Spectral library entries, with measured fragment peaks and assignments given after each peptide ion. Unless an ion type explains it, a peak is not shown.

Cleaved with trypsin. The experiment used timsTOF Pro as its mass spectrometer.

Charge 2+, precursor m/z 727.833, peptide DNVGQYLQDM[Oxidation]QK
230.0751[15.08] = b2
301.1479[6.56] = a3
329.1430[13.96] = b3
386.1648[7.01] = b4
422.2049[10.57] = y3
473.2315[10.35] = y4-64
514.2261[13.79] = b5
537.2302[37.87] = y4
601.2945[10.79] = y5-64
660.2577[11.07] = b6-17
665.2891[51.90] = y5
677.2852[24.58] = b6
778.3729[54.54] = y6
941.4374[100.00] = y7
1126.5131[70.75] = y9
Match probability: 99%

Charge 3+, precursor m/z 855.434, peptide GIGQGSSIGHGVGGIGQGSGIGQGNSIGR
500.2435[7.62] = b6
582.7898[5.27] = b14^2
603.3204[12.37] = y6
788.3978[60.30] = y8
832.4056[18.02] = b20^2
888.9491[5.62] = b21^2
958.4971[12.89] = y10
989.5118[7.07] = y22^2
1045.5406[12.72] = y11
1050.5221[10.43] = b12
1514.7616[16.20] = y17
1606.7939[16.14] = b19
1758.8684[5.13] = b21-18
1864.9347[14.34] = y21
1960.9780[7.30] = y22-17
2152.0791[11.56] = y24
2192.0671[8.31] = y25-17
2209.0964[52.34] = y25
2376.1519[14.75] = y27-18
2394.1741[60.49] = y27
2507.2751[9.53] = y28
2564.2883[100.00] = precursor
Match probability: 99%